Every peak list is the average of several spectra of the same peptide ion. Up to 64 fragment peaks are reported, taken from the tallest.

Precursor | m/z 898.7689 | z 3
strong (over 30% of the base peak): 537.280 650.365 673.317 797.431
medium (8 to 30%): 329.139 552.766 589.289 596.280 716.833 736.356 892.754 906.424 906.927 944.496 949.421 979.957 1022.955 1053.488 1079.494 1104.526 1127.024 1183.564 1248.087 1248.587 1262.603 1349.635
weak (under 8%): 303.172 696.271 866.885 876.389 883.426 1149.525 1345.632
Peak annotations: 303.172 = y3 +GAR; 537.280 = y5 +PH; 650.365 = y6 +L; 797.431 = y7 +F; 944.496 = y8 +F; 1104.526 = y9 +C(cam); 552.766 = y9(2+); 596.280 = y10(2+) +S; 1248.587 = y11 +G; 1345.632 = y12 +P; 673.317 = y12(2+); 716.833 = y13(2+) +S; 906.424 = y16(2+) +HEL; 979.957 = y17(2+) +F; 1053.488 = y18(2+) +F; 1127.024 = y19(2+) +F; 1183.564 = y20(2+) +L; 1248.087 = y21(2+) +E; 329.139 = b3 +AQE; 589.289 = b5 +LF; 736.356 = b6 +F; 883.426 = b7 +F; 1149.525 = b9 +HE; 1262.603 = b10 +L; 1349.635 = b11 +S; 949.421 = b16(2+); 1022.955 = b17(2+) +F; 1079.494 = b18(2+) +L; 866.885 = b15-18(2+); 892.754 = parent-18(3+); 696.271 = internal PGSC(cam)FF; 906.927 = y16(2+) isotope
Proposed peptide: AQELFFFHELSPGSC(cam)FFLPHGAR - near certain, 99%
Modifications: carbamidomethylation on C15
Share of listed intensity explained: 99%
Cleavages seen: 17 of 22

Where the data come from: The specimen is from Zea mays. Frag. method: CID.